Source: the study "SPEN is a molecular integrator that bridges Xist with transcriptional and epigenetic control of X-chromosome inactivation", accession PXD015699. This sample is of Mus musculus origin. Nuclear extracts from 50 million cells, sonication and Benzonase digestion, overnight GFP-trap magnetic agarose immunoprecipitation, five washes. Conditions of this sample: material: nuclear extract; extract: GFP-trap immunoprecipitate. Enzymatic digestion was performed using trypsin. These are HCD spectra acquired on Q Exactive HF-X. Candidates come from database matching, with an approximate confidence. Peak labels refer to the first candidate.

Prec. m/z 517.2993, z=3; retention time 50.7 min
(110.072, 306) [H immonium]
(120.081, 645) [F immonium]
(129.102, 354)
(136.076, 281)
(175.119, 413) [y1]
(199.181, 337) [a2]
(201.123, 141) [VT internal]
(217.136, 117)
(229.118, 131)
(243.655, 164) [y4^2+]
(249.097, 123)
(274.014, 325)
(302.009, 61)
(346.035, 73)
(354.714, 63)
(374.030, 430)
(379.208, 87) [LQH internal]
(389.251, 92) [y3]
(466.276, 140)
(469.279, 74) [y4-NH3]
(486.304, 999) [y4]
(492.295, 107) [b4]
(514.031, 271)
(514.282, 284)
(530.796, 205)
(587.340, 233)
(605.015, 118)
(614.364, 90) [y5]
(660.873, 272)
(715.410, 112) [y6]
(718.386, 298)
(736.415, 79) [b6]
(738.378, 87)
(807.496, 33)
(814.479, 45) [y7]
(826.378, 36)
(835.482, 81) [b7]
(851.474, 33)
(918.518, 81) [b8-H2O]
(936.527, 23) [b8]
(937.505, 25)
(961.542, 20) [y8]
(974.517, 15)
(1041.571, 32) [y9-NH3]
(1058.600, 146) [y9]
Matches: {"LLQHPFVTQPLTR": "almost certain"}
Modified residues: none
Formula: C72H116N20O18
Precursor error: -1.0 ppm
Share of listed intensity explained: 50%
Bonds covered: 8 of 12
Species: Mus musculus
Precursor neutral mass: 1548.876 Da
Residues the ladder does not order: L1-H4, L11-T12